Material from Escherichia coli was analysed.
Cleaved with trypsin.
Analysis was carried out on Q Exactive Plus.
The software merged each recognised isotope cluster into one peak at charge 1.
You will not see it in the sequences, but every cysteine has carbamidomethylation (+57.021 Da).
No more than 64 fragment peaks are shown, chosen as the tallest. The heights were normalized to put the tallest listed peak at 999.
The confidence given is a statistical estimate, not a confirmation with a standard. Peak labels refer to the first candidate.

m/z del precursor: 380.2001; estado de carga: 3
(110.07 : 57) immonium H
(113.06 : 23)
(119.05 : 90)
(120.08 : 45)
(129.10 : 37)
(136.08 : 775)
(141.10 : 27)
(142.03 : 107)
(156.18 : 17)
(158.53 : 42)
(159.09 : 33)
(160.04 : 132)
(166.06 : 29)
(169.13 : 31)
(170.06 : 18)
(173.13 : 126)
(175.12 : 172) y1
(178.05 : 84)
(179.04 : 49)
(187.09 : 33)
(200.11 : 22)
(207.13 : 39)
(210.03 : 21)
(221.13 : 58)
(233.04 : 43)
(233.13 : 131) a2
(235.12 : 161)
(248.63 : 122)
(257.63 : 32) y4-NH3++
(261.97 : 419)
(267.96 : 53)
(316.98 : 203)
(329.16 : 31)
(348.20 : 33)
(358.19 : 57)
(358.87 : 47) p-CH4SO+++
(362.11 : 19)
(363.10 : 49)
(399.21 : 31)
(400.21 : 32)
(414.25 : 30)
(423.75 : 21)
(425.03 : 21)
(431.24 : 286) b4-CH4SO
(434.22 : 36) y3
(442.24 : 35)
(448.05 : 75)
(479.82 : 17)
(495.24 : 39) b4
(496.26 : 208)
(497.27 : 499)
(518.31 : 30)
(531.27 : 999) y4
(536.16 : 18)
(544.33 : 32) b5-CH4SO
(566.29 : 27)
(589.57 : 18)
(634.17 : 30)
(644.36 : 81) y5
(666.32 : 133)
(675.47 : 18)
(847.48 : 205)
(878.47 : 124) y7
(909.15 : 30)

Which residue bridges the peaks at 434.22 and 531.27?
The interval measures 97.05 and matches proline (P), residue mass 97.05.

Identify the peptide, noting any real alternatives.
M(+15.99)LPHIPQMR
How sure: 99%

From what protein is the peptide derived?
2-C-methyl-D-erythritol 2,4-cyclodiphosphate synthase (ispF, P62618), residues 105 to 113.

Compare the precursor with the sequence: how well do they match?
Calculated m/z 380.2002 implies an error of -0.2 ppm.

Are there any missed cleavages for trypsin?
Missed cleavages: none.